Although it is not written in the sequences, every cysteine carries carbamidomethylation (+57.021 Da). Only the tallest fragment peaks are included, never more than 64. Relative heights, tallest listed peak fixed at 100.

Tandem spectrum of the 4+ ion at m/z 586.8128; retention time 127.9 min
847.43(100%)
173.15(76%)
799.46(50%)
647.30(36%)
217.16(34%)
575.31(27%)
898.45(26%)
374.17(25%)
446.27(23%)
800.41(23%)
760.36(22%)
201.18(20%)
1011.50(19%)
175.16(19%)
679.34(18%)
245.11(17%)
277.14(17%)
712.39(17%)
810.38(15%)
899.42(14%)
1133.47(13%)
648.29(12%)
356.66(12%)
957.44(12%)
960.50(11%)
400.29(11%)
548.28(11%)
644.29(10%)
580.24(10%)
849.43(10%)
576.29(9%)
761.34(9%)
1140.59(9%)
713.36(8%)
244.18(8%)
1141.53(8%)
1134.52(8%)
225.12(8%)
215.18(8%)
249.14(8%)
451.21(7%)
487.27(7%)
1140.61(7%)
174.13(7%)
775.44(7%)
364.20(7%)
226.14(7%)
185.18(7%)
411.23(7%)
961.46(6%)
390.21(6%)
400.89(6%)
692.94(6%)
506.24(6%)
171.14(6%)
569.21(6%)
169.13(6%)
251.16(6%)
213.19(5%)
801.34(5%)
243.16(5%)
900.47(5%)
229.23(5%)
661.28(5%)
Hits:
1) SLVERFDIPFELVSHEGLTR - 99%
PTMs: none | Explained intensity: 54% | Backbone bonds with an ion: 12 of 19 | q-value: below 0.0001 | Protein's organism: Escherichia coli | Residues the ladder does not order: S1-L2, V3-D7, G17-T19
Interpreted peaks: 173.15 = a2, 175.16 = y1, 201.18 = b2, 356.66 = y6++, 400.29 = y7++, 411.23 = b4-H2O, 446.27 = y4, 506.24 = y9++, 575.31 = y5, 576.29 = y5 isotope, 644.29 = y11++, 692.94 = y12++, 712.39 = y6, 713.36 = y6 isotope, 799.46 = y7, 800.41 = y7 isotope, 847.43 = b7, 898.45 = y8, 899.42 = y8 isotope, 960.50 = b8, 961.46 = b8 isotope, 1011.50 = y9, 1140.59 = y10

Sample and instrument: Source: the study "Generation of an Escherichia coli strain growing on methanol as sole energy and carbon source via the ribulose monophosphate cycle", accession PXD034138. Sample from Escherichia coli. The sample: material: cells. Protein cleavage by trypsin. Acquisition instrument: Orbitrap Fusion Lumos. Fragment masses are of low resolution, good to about 0.5 m/z.